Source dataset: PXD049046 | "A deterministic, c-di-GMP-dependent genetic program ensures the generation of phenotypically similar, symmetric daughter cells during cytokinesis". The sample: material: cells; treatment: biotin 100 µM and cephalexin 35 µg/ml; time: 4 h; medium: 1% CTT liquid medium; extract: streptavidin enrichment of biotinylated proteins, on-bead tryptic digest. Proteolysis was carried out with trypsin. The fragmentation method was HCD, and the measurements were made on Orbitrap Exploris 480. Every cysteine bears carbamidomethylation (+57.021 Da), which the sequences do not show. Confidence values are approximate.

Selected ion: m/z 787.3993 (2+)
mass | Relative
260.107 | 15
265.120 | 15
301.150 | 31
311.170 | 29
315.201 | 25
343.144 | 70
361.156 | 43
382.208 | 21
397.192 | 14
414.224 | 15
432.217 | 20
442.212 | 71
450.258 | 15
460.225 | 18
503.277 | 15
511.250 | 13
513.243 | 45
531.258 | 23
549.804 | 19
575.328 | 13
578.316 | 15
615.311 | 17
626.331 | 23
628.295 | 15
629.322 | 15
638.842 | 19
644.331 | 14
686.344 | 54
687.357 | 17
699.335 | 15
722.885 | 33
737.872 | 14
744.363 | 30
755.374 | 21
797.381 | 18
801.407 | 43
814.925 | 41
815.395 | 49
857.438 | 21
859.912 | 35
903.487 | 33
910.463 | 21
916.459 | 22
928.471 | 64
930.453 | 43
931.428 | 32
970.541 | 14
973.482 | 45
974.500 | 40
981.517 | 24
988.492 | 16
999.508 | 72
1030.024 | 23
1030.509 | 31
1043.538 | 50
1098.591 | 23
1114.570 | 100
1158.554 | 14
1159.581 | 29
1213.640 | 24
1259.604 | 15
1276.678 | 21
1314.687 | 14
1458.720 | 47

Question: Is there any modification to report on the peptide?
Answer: None.

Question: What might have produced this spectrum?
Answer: GAMTVALEGGAEATKAP [0.99]

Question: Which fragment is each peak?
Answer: 260.107 (b3), 315.201 (y3), 343.144 (b4-H2O), 361.156 (b4), 442.212 (b5-H2O), 460.225 (b5), 513.243 (b6-H2O), 531.258 (b6), 626.331 (b7-H2O), 644.331 (b7), 687.357 (y7), 755.374 (b8-H2O), 801.407 (y9), 930.453 (y10), 1043.538 (y11), 1114.570 (y12), 1158.554 (b13), 1213.640 (y13), 1259.604 (b14), 1314.687 (y14), 1458.720 (b16)

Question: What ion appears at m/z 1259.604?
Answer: m/z 1259.604 is due to b14, that is, the first 14 residues (GAMTVALEGGAEAT), charge 1+.